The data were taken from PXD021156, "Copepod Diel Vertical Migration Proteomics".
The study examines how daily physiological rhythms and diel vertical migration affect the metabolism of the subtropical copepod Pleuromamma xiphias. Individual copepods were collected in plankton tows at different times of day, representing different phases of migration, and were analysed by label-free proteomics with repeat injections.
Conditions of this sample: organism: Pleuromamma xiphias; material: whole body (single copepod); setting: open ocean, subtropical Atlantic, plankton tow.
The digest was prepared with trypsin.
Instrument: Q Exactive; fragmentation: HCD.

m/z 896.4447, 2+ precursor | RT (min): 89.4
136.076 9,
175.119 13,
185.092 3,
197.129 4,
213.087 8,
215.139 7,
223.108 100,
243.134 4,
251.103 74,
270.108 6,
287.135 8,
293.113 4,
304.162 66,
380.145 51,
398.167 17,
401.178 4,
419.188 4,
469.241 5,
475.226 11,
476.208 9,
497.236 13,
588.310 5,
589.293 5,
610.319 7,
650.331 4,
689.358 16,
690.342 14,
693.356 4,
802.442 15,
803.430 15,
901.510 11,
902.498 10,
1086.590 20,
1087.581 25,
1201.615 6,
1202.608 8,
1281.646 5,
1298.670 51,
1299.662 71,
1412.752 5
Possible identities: {"SYELPDGQVITIGDER": "very high"}
Modified residues: none; Molecular formula: C77H122N20O29; Theoretical neutral mass: 1790.8687 Da; Share of listed intensity explained: 88%; Bond coverage: 13 of 15; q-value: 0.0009; Neutral mass: 1790.875 Da
Matched peaks:
136.076 9 "immonium Y",
175.119 13 "y1",
185.092 3 "internal PD-CO",
197.129 4 "internal IT-H2O",
213.087 8 "internal PD",
215.139 7 "internal IT",
223.108 100 "a2",
243.134 4 "internal EL",
251.103 74 "b2",
270.108 6 "internal PDG",
287.135 8 "y2-NH3",
293.113 4 "internal YE",
304.162 66 "y2",
380.145 51 "b3",
398.167 17 "internal PDGQ",
401.178 4 "y3-H2O",
419.188 4 "y3",
469.241 5 "?",
475.226 11 "b4-H2O",
476.208 9 "y4",
497.236 13 "internal PDGQV",
588.310 5 "?",
589.293 5 "y5",
610.319 7 "internal PDGQVI",
650.331 4 "y12^2",
689.358 16 "?",
690.342 14 "y6",
693.356 4 "?",
802.442 15 "?",
803.430 15 "y7",
901.510 11 "?",
902.498 10 "y8",
1086.590 20 "?",
1087.581 25 "y10",
1201.615 6 "?",
1202.608 8 "y11",
1281.646 5 "y12-H2O",
1298.670 51 "b12-H2O",
1299.662 71 "y12",
1412.752 5 "y13"